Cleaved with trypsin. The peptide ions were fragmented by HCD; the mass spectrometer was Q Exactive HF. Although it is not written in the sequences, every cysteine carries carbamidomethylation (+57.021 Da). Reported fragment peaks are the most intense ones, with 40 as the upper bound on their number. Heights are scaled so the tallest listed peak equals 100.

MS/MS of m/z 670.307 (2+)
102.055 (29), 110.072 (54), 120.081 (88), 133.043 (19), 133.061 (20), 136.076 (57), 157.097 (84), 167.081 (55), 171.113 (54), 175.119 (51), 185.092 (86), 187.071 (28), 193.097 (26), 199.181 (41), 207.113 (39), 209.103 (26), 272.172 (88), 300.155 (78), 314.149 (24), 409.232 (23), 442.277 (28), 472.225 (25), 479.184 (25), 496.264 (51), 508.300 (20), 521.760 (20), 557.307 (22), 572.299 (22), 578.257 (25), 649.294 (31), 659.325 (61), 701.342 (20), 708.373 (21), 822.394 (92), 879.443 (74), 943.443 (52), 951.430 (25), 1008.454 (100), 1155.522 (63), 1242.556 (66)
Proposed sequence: PSFGEYYSHPR [0.99]
PTMs: none | Molecular formula: C62H82N16O18 | Monoisotopic mass: 1338.5993 Da | Intensity explained: 62% | Cleavages seen: 10 of 10 | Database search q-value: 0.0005 | Order not shown by the fragments: none
Assignments:
102.055 29 immonium E
110.072 54 immonium H
120.081 88 immonium F
133.043 19 none
133.061 20 none
136.076 57 immonium Y
157.097 84 a(2)+
167.081 55 b(2)-H2O+
171.113 54 none
175.119 51 y(1)+
185.092 86 b(2)+
187.071 28 internal-GE
193.097 26 none
199.181 41 none
207.113 39 none
209.103 26 none
272.172 88 y(2)+
300.155 78 none
314.149 24 b(3)-H2O+
409.232 23 y(3)+
442.277 28 none
472.225 25 none
479.184 25 none
496.264 51 y(4)+
508.300 20 none
521.760 20 none
557.307 22 none
572.299 22 none
578.257 25 none
649.294 31 none
659.325 61 y(5)+
701.342 20 none
708.373 21 none
822.394 92 y(6)+
879.443 74 none
943.443 52 none
951.430 25 y(7)+
1008.454 100 y(8)+
1155.522 63 y(9)+
1242.556 66 y(10)+